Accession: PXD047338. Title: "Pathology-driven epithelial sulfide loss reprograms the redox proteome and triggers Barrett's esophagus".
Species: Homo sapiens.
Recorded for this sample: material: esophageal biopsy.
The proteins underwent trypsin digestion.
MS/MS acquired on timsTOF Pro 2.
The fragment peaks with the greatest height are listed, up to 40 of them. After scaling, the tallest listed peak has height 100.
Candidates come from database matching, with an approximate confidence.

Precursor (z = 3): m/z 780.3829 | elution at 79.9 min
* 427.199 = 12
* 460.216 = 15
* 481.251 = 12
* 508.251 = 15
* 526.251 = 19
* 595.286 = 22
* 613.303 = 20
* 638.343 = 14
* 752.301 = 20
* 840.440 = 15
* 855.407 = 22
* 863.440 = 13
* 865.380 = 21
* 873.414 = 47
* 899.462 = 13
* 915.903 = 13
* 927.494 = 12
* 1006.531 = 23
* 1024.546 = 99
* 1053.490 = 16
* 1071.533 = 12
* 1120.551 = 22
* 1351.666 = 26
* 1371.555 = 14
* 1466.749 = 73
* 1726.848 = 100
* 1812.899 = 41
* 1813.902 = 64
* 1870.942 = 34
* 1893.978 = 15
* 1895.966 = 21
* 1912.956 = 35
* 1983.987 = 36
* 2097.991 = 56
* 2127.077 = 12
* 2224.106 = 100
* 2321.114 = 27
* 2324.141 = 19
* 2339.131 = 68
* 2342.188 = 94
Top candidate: GGPGSAVSPYPTFN[Ammonia-loss]PSSDVAALHK
Reliability: 0.40
Next best: none in contention
Measured neutral mass: 2338.127 Da
Matched peaks: 927.494 -> y9; 1024.546 -> y10; 1466.749 -> y14; 1726.848 -> y16; 1813.902 -> y17; 1912.956 -> y18; 1983.987 -> y19; 427.199 -> b6; 613.303 -> b8; 873.414 -> b10; 1071.533 -> b12; 1006.531 -> y10-18; 1351.666 -> y13-18; 508.251 -> b7-18; 595.286 -> b8-18; 855.407 -> b10-18; 1053.490 -> b12-18; 2339.131 -> p